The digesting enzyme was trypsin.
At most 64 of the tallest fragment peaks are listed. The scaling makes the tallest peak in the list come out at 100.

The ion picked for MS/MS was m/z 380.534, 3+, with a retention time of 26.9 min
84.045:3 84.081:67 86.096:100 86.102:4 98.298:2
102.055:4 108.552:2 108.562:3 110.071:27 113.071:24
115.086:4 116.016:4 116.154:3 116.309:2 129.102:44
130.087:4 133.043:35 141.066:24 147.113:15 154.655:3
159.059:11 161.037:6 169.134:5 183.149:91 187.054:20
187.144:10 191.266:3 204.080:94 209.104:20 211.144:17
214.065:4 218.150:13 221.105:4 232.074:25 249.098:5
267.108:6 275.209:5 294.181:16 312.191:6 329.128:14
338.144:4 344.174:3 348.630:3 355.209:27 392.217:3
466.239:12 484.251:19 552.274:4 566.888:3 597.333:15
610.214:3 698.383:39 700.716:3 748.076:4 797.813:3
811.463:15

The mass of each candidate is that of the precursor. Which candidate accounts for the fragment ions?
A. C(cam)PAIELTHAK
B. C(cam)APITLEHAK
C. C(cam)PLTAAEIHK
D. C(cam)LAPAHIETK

B, peptide C(cam)APITLEHAK.

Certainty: high
Fragment annotation: 84.045: imm. E-H2O; 84.081: imm. K-NH3; 86.096: imm. L/I; 102.055: imm. E; 110.071: imm. H; 129.102: y1-H2O; 130.087: y1-NH3; 133.043: a1; 147.113: y1; 183.149: int(PI-CO); 204.080: a2; 209.104: int(HA); 211.144: int(PI); 214.065: b2-H2O; 218.150: y2; 232.074: b2; 249.098: int(EH-H2O); 267.108: int(EH); 294.181: int(PIT-H2O); 312.191: int(PIT); 329.128: b3; 338.144: int(EHA); 355.209: y3; 466.239: y4-H2O; 484.251: y4; 597.333: y5; 698.383: y6; 811.463: y7